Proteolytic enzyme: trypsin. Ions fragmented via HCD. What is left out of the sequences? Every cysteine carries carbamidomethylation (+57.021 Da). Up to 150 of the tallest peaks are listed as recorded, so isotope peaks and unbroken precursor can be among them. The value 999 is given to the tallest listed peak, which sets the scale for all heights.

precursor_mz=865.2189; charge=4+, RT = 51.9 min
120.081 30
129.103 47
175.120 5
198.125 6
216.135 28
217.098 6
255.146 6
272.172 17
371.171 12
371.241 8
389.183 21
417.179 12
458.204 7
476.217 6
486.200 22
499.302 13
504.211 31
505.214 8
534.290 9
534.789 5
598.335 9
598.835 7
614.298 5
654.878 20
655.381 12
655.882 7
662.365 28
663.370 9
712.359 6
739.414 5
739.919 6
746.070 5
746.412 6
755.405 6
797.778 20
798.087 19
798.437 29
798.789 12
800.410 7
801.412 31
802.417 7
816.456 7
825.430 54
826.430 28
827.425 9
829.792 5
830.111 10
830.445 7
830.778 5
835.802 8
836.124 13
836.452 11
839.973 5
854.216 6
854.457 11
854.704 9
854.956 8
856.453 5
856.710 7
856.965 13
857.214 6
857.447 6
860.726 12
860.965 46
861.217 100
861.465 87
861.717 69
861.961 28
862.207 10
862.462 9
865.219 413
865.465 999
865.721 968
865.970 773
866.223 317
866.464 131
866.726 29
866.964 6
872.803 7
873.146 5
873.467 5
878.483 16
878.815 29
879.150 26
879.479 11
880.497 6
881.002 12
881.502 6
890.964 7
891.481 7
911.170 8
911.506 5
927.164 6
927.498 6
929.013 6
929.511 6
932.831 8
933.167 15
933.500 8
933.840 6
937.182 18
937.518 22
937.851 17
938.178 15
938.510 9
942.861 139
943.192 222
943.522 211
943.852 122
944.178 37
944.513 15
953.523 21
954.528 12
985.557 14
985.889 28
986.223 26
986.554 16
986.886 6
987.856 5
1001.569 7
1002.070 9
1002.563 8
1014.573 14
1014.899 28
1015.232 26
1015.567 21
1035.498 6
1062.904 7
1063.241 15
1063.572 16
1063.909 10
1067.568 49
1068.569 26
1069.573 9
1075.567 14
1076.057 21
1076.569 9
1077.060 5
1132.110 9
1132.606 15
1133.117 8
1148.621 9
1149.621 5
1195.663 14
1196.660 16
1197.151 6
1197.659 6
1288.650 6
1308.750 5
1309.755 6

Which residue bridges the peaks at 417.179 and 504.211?
The residue matching the gap of 87.032 is serine (S), residue mass 87.032.

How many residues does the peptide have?
A total of 29 residues.

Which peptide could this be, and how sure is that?
[-17.0265]-QGTFSKPGGYRLFTQKLQELKNKYYQVPR
Estimated confidence: 99%

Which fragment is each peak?
120.08 imm. F, 175.12 y1, 198.13 internal SK-H2O, 216.14 internal SK, 255.15 y2-NH3, 272.17 y2, 371.24 y3, 389.18 a4, 417.18 b4, 476.22 a5, 486.20 b5-H2O, 499.30 y4, 504.21 b5, 505.21 b5 M+1, 534.29 y8++, 534.79 y8++ M+1, 598.34 y9++, 598.84 y9++ M+1, 614.30 b6-H2O, 654.88 y10++, 655.38 y10++ M+1, 655.88 y10++ M+2, 662.37 y5, 663.37 y5 M+1, 825.43 y6, 826.43 y6 M+1, 839.97 y13++, 860.97 precursor-NH3++++, 861.22 precursor-NH3++++ M+1, 861.47 precursor-NH3++++ M+2, 861.72 precursor-NH3++++ M+3, 865.22 precursor++++, 865.47 precursor++++ M+1, 865.72 precursor++++ M+2, 865.97 precursor++++ M+3, 878.48 b23+++, 878.82 b23+++ M+1, 879.15 b23+++ M+2, 879.48 b23+++ M+3, 932.83 b24+++, 933.17 b24+++ M+1, 933.50 b24+++ M+2, 933.84 b24+++ M+3, 942.86 y23+++, 943.19 y23+++ M+1, 943.52 y23+++ M+2, 943.85 y23+++ M+3, 953.52 y7, 954.53 y7 M+1, 985.56 y24+++, 985.89 y24+++ M+1, 986.22 y24+++ M+2, 986.55 y24+++ M+3, 1014.57 y25+++, 1014.90 y25+++ M+1, 1015.23 y25+++ M+2, 1015.57 y25+++ M+3, 1062.90 b27+++, 1063.24 b27+++ M+1, 1063.57 b27+++ M+2, 1063.91 b27+++ M+3, 1067.57 y8, 1068.57 y8 M+1, 1069.57 y8 M+2, 1075.57 b19++, 1132.11 b20++, 1132.61 b20++ M+1, 1133.12 b20++ M+2, 1195.66 y9, 1196.66 y9 M+1, 1197.66 y9 M+2, 1308.75 y10, 1309.76 y10 M+1